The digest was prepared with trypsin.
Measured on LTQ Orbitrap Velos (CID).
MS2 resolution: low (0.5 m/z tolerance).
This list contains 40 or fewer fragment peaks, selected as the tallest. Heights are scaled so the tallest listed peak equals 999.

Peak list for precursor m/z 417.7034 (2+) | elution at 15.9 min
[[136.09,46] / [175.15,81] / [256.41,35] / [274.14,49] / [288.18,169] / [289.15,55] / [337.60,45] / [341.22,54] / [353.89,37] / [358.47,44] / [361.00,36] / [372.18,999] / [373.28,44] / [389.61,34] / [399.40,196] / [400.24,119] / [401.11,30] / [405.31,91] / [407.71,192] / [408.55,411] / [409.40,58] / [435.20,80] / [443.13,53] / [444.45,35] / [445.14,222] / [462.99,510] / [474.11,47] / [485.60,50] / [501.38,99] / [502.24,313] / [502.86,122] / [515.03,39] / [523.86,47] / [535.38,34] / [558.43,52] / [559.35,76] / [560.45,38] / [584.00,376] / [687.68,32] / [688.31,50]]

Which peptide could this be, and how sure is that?
[Gln->pyro-Glu]-QTSYPQK [fairly high]

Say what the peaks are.
372.18: y3+
535.38: y4+
462.99: b4+
688.31: b6+
445.14: b4-H2O+
435.20: a4+
408.55: precursor-H2O++
136.09: imm. Y
373.28: y3+ 13C

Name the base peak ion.
Peak at m/z 372.18, assigned y3+: the last 3 residues (PQK), charge 1+.

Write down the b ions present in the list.
b4 and b6.

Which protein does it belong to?
DUF7907 domain-containing protein (BN1708_005952, A0A0G4MG70), residues 23 to 29 (not unique: other genes encoding it, 5).

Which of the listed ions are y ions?
y3 and y4.